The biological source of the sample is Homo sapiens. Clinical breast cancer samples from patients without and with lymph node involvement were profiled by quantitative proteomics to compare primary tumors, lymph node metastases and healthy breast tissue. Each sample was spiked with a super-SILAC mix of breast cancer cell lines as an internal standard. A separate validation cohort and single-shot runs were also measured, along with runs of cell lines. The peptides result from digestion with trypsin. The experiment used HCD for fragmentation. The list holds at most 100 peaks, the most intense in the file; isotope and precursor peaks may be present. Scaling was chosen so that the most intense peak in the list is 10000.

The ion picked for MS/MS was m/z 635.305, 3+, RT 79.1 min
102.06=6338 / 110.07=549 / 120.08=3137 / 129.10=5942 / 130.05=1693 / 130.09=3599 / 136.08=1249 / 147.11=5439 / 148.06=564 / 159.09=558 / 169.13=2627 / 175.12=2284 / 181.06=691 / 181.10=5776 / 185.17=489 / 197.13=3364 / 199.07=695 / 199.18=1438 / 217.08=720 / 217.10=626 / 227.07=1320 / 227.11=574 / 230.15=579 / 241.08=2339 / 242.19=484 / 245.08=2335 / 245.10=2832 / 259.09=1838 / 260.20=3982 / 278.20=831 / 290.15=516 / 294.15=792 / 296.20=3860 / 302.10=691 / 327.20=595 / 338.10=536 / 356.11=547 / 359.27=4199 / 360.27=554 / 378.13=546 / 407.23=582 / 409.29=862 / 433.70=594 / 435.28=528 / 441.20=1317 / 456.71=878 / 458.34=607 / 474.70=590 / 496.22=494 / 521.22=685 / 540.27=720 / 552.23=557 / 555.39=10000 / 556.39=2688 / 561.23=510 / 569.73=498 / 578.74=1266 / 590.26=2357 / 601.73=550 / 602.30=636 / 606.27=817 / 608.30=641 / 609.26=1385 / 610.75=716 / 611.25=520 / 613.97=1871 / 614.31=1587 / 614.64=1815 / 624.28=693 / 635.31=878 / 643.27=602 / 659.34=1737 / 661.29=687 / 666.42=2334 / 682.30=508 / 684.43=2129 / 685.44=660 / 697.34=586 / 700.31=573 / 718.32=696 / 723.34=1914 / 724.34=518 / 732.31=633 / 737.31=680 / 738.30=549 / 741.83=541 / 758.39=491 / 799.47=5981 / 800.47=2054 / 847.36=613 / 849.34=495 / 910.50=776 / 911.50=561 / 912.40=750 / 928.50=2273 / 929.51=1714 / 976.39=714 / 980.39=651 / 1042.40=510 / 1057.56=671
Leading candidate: M(+15.99)PTKEDEEEDEPVVIK
Match probability: 99%
Molecular formula: C80H130N18O33S
Protein's organism: Homo sapiens
Neutral mass: 1902.893 Da
Residues whose order the peaks leave open: M1-P2, T3-D6
Explained peaks: 102.06: Imm-E, 129.10: y1-18, 130.09: y1-17, 147.11: y1, 181.10: b2-64, 217.10: a2, 242.19: y2-18, 245.10: b2, 260.20: y2, 278.20: y5^2+, 296.20: internal PVV, 327.20: internal PTK, 359.27: y3, 360.27: y3 isotope, 409.29: internal PVVI, 441.20: internal DEPV, 458.34: y4, 555.39: y5, 556.39: y5 isotope, 601.73: b10-18^2+, 610.75: b10^2+, 611.25: b10^2+ isotope, 613.97: precursor-64^3+, 614.31: precursor-64^3+ isotope, 635.31: precursor^3+, 666.42: y6-18, 684.43: y6, 685.44: y6 isotope, 700.31: b6-18, 718.32: b6, 799.47: y7, 800.47: y7 isotope, 847.36: b7, 910.50: y8-18, 911.50: y8-18 isotope, 912.40: b8-64, 928.50: y8, 929.51: y8 isotope, 976.39: b8, 1057.56: y9